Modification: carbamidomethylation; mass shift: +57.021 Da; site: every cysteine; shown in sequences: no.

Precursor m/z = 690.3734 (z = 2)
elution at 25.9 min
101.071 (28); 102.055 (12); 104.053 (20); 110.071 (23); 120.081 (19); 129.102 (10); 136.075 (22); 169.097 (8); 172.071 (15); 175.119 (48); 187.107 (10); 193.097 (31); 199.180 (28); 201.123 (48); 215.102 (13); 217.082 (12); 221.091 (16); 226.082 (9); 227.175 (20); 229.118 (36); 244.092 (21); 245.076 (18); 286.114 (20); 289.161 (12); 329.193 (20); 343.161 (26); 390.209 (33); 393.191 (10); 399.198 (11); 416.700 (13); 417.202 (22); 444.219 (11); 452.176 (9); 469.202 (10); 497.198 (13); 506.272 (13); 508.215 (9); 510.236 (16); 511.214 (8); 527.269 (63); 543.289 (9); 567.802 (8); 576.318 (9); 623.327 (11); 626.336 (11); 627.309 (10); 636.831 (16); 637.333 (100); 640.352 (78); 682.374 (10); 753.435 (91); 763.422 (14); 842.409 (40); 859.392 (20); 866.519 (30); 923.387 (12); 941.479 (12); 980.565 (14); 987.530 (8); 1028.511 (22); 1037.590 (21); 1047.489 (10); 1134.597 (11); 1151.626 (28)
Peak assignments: y1 175.119, y2 289.161, y3 390.209, y4 527.269, y5 640.352, y6 753.435, y7 866.519, y8 980.565, y9 1037.590, y10 1151.626, y10²⁺ 576.318, b2 229.118, b3 343.161, b6 627.309, y4-NH3 510.236, y5-NH3 623.327, y10-NH3 1134.597, y10-NH3²⁺ 567.802, b5-NH3 497.198, a2 201.123, int(NG) 172.071, int(II-CO) 199.180, int(EN-H2O) 226.082, int(II) 227.175, int(EN) 244.092, int(NGN) 286.114, int(NGNI) 399.198, immonium E 102.055, immonium H 110.071
Proposed peptide: VENGNIILHTNR
Probability correct: 99%
Calculated monoisotopic mass: 1378.7317 Da; Mass error: +0.4 ppm; Matched intensity: 55%; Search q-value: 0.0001; Protein match: Thioredoxin reductase (trxB, P0A9P5); Position in protein: 195-206; Observed mass: 1378.732 Da

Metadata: This one is from Escherichia coli. Enzyme: trypsin. Which instrument and fragmentation? Q Exactive and HCD.